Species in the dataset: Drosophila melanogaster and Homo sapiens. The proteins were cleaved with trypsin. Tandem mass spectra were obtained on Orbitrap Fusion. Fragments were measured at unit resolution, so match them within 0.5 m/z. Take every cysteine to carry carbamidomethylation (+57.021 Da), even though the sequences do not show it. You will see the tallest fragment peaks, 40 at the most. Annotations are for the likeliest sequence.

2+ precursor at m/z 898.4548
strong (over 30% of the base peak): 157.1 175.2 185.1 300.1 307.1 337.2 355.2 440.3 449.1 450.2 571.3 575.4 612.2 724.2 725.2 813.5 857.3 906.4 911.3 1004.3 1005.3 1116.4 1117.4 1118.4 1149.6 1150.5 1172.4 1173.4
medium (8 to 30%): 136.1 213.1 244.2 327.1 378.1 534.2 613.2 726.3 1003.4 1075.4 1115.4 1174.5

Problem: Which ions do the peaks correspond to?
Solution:
  307.1 y2
  378.1 y3
  449.1 y4
  612.2 y5
  725.2 y6
  911.3 y8
  1115.4 y10
  1172.4 y11
  813.5 y16^2+
  355.2 b4
  337.2 b4-H2O
  327.1 a4
  136.1 immonium Y
  1173.4 y11 M+1

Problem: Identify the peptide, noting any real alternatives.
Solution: IGPSIGVGGFGEIYAACK - very strong

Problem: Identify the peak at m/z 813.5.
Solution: Identity of m/z 813.5: y16^2+ - the last 16 residues (PSIGVGGFGEIYAACK), charge 2+.

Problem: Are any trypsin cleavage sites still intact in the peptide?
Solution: The peptide contains none.

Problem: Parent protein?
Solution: Nucleosomal histone kinase 1 (ball, Q7KRY6, Drosophila melanogaster), residues 49 to 66.

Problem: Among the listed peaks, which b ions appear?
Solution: b4.